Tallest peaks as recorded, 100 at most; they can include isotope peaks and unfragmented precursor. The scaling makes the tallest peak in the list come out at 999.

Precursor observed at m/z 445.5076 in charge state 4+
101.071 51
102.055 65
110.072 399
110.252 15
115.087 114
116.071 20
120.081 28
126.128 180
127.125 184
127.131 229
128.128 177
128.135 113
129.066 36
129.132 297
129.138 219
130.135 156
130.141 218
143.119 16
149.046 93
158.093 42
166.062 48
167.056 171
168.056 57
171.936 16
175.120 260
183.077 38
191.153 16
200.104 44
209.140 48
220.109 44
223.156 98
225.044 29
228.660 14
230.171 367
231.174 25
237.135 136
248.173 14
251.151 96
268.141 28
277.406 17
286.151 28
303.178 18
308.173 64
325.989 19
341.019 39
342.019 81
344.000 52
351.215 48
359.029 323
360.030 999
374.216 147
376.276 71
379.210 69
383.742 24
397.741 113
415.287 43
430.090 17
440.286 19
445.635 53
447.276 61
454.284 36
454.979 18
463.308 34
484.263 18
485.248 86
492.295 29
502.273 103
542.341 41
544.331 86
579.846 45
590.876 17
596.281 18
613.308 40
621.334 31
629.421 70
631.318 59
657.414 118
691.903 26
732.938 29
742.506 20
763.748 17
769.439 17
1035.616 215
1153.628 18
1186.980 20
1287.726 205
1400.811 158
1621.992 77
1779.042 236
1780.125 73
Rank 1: AAVHLEGK[TMT6plex]IEQAQR (confidence 99%)
Modifications: a TMT 6/10/11-plex tag on K8 | Elemental formula: C74[13C]4H132N23[15N]O23 | Calculated mass: 1778.0002 Da | Explained intensity: 56% | Backbone bonds with an ion: 10 of 13 | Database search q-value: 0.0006 | Species: Homo sapiens | Neutral mass: 1778.001 Da
Marked peaks: 101.07 = immonium Q, 102.06 = immonium E, 110.07 = immonium H, 115.09 = a2, 126.13 = reporter ion, 127.13 = reporter ion, 127.13 = reporter ion, 128.13 = reporter ion, 128.14 = reporter ion, 129.13 = reporter ion, 129.14 = reporter ion, 130.14 = reporter ion, 130.14 = reporter ion, 158.09 = y1-NH3, 175.12 = y1, 230.17 = whole tag, 231.17 = whole tag+i, 286.15 = y2-NH3, 303.18 = y2, 308.17 = internal AVH, 351.22 = a4, 374.22 = y3, 379.21 = b4, 484.26 = y4-H2O, 485.25 = y4-NH3, 492.30 = b5, 502.27 = y4, 544.33 = internal EGK[TMT6plex], 579.85 = y8^2, 613.31 = y5-H2O, 621.33 = b6, 631.32 = y5, 657.41 = internal LEGK[TMT6plex], 691.90 = y10-H2O^2, 769.44 = y11^2, 1035.62 = b8, 1287.73 = y9, 1400.81 = y10

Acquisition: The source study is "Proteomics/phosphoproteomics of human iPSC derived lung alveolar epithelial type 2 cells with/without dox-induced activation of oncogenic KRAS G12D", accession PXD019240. Species: Homo sapiens. Sample details: strain: iPSC line with NKX2-1 GFP and SFTPC tdTomato reporters; material: iPSC-derived alveolar epithelial type 2 cells; genotype: doxycycline-inducible KRAS G12D in AAVS1; extract: whole proteome; tmt mix: doxycycline vs vehicle. The digest was prepared with trypsin. Measurements were performed with Q Exactive HF-X as the instrument. The software merged each recognised isotope cluster into one peak at charge 1.